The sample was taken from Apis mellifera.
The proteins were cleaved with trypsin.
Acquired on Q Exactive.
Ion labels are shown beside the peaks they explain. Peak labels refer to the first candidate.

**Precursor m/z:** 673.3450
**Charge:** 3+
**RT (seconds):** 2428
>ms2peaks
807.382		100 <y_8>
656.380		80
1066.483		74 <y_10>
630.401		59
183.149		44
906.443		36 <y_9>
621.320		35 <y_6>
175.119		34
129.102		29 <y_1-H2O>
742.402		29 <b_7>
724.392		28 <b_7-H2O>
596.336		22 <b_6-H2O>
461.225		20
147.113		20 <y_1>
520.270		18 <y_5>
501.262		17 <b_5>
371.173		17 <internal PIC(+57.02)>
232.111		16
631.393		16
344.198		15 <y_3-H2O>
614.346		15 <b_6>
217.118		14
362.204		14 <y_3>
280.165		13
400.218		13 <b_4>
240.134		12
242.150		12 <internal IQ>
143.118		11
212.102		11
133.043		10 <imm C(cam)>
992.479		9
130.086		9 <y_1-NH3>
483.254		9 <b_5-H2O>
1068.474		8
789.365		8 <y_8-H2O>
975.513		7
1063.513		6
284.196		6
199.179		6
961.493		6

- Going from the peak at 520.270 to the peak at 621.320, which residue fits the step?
  Difference 101.050, in line with threonine (T) (residue mass 101.048).

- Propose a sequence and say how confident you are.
  TGIQTLQPIC(+57.02)VGETGTSQK
Match probability: 99%
Competing matches: none found